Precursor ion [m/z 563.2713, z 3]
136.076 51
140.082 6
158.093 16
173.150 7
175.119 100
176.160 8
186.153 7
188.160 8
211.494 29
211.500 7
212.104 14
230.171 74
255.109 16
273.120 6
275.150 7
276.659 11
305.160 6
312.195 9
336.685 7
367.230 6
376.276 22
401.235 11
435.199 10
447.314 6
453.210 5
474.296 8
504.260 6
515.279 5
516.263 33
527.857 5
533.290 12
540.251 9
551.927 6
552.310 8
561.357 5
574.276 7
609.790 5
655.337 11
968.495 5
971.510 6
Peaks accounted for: 175.119 [y1+ +R] | 453.210 [y3+ +YD] | 305.160 [y4++ +R] | 401.235 [b3+ +[+229.1629]-GGG] | 516.263 [b4+ +D] | 336.685 [b5++ +R] | 540.251 [b8++ +YED] | 158.093 [y1-NH3+] | 273.120 [y2-NH3+] | 435.199 [y3-H2O+] | 655.337 [b5-NH3+] | 609.790 [b9-NH3++] | 136.076 [imm Y] | 230.171 [intact tag]
Top hit: [+229.1629]-GGGDRYEDRYDR
Estimated confidence: almost certain, 99%
Modified residues: a TMT 6/10/11-plex tag on the N-terminus; Formula: C67[13C]4H107N22[15N]O25; Calculated monoisotopic mass: 1686.7913 Da; Explained intensity: 60%; Backbone bonds with an ion: 6 of 11; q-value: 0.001; Protein's organism: Mus musculus; Residues whose order the peaks leave open: G1-G3, Y6-D8, Y10-D11

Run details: The sample was taken from Mus musculus. Sample details: material: liver. The peptides come from proteins digested with trypsin. Spectrometer: Q Exactive HF.